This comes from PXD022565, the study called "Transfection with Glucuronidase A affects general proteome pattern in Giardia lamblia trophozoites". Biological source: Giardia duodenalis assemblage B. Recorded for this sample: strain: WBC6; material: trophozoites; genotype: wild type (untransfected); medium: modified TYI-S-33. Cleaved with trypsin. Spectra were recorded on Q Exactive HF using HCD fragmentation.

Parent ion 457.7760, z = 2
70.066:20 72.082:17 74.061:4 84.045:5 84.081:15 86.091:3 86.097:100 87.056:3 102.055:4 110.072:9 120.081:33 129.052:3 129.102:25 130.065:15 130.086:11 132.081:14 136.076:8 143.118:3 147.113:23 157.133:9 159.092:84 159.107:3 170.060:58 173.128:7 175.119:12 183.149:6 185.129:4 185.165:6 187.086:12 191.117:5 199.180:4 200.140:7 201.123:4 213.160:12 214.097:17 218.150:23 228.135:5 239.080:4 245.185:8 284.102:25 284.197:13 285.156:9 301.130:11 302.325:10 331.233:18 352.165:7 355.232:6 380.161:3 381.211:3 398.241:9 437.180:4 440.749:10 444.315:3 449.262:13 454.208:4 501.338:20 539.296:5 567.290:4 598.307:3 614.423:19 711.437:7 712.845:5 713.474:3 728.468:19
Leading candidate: WNLGIIAK
Assignment confidence: confident
Competing matches: none found
Modified residues: none
Theoretical neutral mass: 913.5385 Da
Mass error: -1.2 ppm
Bond coverage: 7 of 7
From protein: Alpha-1,4 glucan phosphorylase (QR46_4370, A0A132NNJ3)
Organism: Giardia duodenalis
Measured neutral mass: 913.537 Da
Marked peaks:
70.066 20 ?
72.082 17 ?
74.061 4 ?
84.045 5 ?
84.081 15 immonium K-NH3
86.091 3 ?
86.097 100 immonium L/I
87.056 3 immonium N
102.055 4 ?
110.072 9 ?
120.081 33 ?
129.052 3 ?
129.102 25 y1-H2O
130.065 15 ?
130.086 11 y1-NH3
132.081 14 ?
136.076 8 ?
143.118 3 ?
147.113 23 y1
157.133 9 internal IA-CO
159.092 84 immonium W
159.107 3 ?
170.060 58 ?
173.128 7 ?
175.119 12 ?
183.149 6 ?
185.129 4 internal IA
185.165 6 ?
187.086 12 ?
191.117 5 ?
199.180 4 ?
200.140 7 y2-H2O
201.123 4 y2-NH3
213.160 12 ?
214.097 17 ?
218.150 23 y2
228.135 5 internal NL
239.080 4 ?
245.185 8 ?
284.102 25 b2-NH3
284.197 13 internal LGI
285.156 9 internal NLG
301.130 11 b2
302.325 10 ?
331.233 18 y3
352.165 7 ?
355.232 6 internal GIIA
380.161 3 ?
381.211 3 ?
398.241 9 internal NLGI
437.180 4 ?
440.749 10 ?
444.315 3 y4
449.262 13 prec-NH3^2+
454.208 4 b4-NH3
501.338 20 y5
539.296 5 ?
567.290 4 b5-NH3
598.307 3 ?
614.423 19 y6
711.437 7 y7-NH3
712.845 5 ?
713.474 3 ?
728.468 19 y7